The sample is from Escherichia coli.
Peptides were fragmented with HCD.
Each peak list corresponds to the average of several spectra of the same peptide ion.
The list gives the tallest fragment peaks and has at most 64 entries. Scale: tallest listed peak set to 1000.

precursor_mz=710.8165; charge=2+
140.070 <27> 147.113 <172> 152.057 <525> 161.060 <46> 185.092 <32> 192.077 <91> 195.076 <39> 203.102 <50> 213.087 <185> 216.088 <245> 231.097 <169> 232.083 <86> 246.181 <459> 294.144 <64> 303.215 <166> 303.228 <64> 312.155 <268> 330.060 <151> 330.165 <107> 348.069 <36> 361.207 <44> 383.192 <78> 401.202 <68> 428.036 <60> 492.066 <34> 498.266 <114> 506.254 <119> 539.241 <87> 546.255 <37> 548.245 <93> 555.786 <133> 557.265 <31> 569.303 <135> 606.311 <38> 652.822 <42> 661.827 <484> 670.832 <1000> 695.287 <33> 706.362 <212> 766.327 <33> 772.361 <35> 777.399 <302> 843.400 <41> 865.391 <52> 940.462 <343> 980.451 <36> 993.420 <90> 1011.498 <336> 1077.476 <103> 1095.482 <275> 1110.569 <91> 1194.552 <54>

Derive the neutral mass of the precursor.
Using (m/z − 1.00728) × 2, the mass is 1419.618 Da.

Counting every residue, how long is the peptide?
The peptide is 12 residues long.

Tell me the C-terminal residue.
K, that is, lysine.

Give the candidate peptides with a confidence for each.
ET(ph)VAYAHAHDVK (confidence 0.99)

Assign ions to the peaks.
147.113  y1
213.087  b2-98
246.181  y2
312.155  b3-98
361.207  y3
383.192  b4-98
498.266  y4
506.254  y9(2+)
539.241  b10-98(2+)
546.255  b5-98
555.786  y10(2+)
569.303  y5
661.827  parent-98(2+)
706.362  y6
777.399  y7
940.462  y8
1011.498  y9
1077.476  b10-98
1110.569  y10